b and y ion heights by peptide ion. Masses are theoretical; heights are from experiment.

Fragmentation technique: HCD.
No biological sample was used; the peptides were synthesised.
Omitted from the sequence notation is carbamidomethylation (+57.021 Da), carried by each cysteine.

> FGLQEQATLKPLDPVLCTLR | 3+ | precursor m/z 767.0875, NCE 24
175.119	6	y1
205.097	20	b2
318.181	22	b3
429.747	40	y7^2
446.240	25	b4
487.260	10	y8^2
549.281	10	y4
558.806	5	b10^2
575.282	19	b5
592.329	57	y10^2
607.332	4	b11^2
656.376	37	y11^2
662.365	25	y5
663.874	7	b12^2
703.341	12	b6
712.918	21	y12^2
721.388	36	b13^2
763.442	32	y13^2
774.378	11	b7
798.961	58	y14^2
819.448	9	b15^2
858.487	79	y7
862.990	57	y15^2
875.426	7	b8
927.511	100	y16^2
973.514	20	y8
988.510	22	b9
991.541	69	y17^2
1048.083	16	y18^2
1076.593	31	y19^2
1086.598	5	y9
1116.605	11	b10
1183.650	50	y10
1441.769	6	b13

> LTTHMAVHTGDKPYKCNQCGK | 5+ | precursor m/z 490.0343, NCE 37
147.113	63	y1
204.134	55	y2
215.139	26	b2
364.165	100	y3
529.231	34	y8^2
564.924	17	y14^3
577.758	48	y9^2
606.266	20	y5
641.805	29	y10^2
727.829	19	y12^2
766.297	57	y6
778.353	29	y13^2
778.358	29	y20^3
846.883	21	y14^2
894.392	38	y7
1057.455	22	y8
1154.508	41	y9

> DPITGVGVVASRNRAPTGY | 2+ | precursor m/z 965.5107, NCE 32
182.081	1	y1
213.087	1	b2
326.171	1	b3
340.150	1	y3
427.219	1	b4
437.203	2	y4
484.240	1	b5
508.240	1	y5
546.781	1	y10^2
583.309	1	b6
640.330	1	b7
664.341	1	y6
674.360	1	y13^2
711.894	1	b14^2
723.894	1	y14^2
739.398	1	b8
747.413	1	b15^2
752.405	1	y15^2
778.384	1	y7
795.939	1	b16^2
802.929	1	y16^2
838.467	1	b9
846.463	1	b17^2
859.471	1	y17^2
874.974	1	b18^2
907.997	100	y18^2
934.485	1	y8
996.536	1	b11
1021.517	1	y9
1092.554	1	y10
1152.637	1	b12
1191.623	1	y11
1347.713	1	y13

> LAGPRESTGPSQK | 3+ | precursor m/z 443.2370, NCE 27
147.113	2	y1
185.128	11	b2
230.132	2	y4^2
242.150	1	b3
258.642	1	y5^2
275.171	1	y2
309.166	1	y6^2
362.203	1	y3
435.227	1	b9^2
459.256	3	y4
495.254	1	y9^2
516.278	4	y5
543.781	7	y10^2
572.291	100	y11^2
607.810	90	y12^2
617.325	1	y6
704.357	1	y7
711.378	1	b7
812.426	1	b8
833.400	1	y8

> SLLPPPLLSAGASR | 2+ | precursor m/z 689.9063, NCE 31
175.119	2	y1
201.123	21	b2
262.151	1	y2
314.207	3	b3
390.210	1	y4
411.260	1	b4
436.253	11	y9^2
461.247	1	y5
484.780	73	y10^2
508.313	1	b5
533.306	100	y11^2
548.279	6	y6
589.848	2	y12^2
661.363	6	y7
774.447	2	y8
871.500	24	y9
968.552	25	y10
1065.605	40	y11
1178.689	1	y12

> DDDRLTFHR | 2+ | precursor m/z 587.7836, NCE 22
175.119	11	y1
415.243	15	y6^2
472.757	100	y7^2
502.189	2	b4
530.270	25	y8^2
673.378	2	y5
863.389	1	b7
1000.448	8	b8

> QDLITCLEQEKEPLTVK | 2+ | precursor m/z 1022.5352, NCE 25
147.113	11	y1
244.093	21	b2
246.181	18	y2
347.229	30	y3
357.177	62	b3
460.313	4	y4
470.261	34	b4
557.366	100	y5
571.309	13	b5
686.408	29	y6
731.339	6	b6
737.385	9	y12^2
787.908	35	y13^2
814.503	25	y7
844.450	18	y14^2
899.948	8	b15^2
900.992	55	y15^2
943.546	19	y8
949.482	7	b16^2
958.506	6	y16^2
973.466	12	b8
1071.604	24	y9
1101.525	9	b9
1200.647	31	y10
1230.567	15	b10
1313.731	16	y11
1358.662	4	b11
1473.762	27	y12
1487.705	38	b12
1574.809	45	y13
1687.894	7	y14
1697.841	8	b14
1798.889	5	b15
1897.958	4	b16

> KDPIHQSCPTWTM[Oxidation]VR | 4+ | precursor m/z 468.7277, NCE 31
175.119	24	y1
211.115	2	y3^2
244.129	21	b2
261.639	11	y4^2
274.187	14	y2
296.166	7	b5^2
341.182	3	b3
354.679	6	y5^2
360.195	11	b6^2
388.854	15	b10^3
403.711	14	b7^2
421.223	33	y3
454.266	9	b4
483.727	60	b8^2
522.270	100	y4
582.777	13	b10^2
591.325	15	b5
708.350	73	y5
719.383	6	b6
806.416	6	b7
809.397	3	y6
966.446	8	b8

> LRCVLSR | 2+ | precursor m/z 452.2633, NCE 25
175.119	70	y1
262.151	11	y2
270.192	8	b2
375.235	11	y3
395.721	9	y6^2
474.303	20	y4
529.292	12	b4
634.334	100	y5
642.376	50	b5
729.408	66	b6